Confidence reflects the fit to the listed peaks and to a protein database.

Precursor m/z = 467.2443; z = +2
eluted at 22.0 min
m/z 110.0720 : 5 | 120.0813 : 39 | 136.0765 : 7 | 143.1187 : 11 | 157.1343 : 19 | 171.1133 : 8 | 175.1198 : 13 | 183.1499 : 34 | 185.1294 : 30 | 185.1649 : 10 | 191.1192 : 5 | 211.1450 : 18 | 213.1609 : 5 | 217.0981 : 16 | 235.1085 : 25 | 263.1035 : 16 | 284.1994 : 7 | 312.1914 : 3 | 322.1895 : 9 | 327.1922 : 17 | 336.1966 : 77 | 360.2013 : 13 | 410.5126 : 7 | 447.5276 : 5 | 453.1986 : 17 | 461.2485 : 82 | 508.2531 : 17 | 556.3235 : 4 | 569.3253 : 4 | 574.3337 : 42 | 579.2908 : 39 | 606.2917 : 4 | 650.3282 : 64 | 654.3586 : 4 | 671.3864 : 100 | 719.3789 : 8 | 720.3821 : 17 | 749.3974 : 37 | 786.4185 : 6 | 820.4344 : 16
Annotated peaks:
- y1 +R, 175.1198
- y3 +GQ, 360.2013
- y4 +T, 461.2485
- y5 +L, 574.3337
- y6 +P, 671.3864
- y6++, 336.1966
- y7 +D, 786.4185
- b2 +FD, 263.1035
- y5-H2O, 556.3235
- y6-NH3, 654.3586
- y6-H2O++, 327.1922
- a2, 235.1085
- int. PL-CO, 183.1499
- int. PL, 211.1450
- int. PLT, 312.1914
- imm F, 120.0813
Matches:
- FDPLTGQR | 99%
PTMs: none | Molecular formula: C41H64N12O13 | Matched intensity: 57% | Backbone bonds with an ion: 6 of 7 | Neutral mass: 932.474 Da | Order taken from the database: G6-Q7

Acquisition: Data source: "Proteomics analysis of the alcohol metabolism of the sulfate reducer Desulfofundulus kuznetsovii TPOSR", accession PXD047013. Origin (species): Desulfofundulus sp. TPOSR. Sample details: strain: TPOSR (DSM 110707); genome: GCF_011393055.1; material: cells; treatment: lactate (20 mM) as electron donor; time: mid-exponential phase. Proteolytic enzyme: trypsin. Tandem mass spectra were obtained on Orbitrap Exploris 480 by means of HCD fragmentation.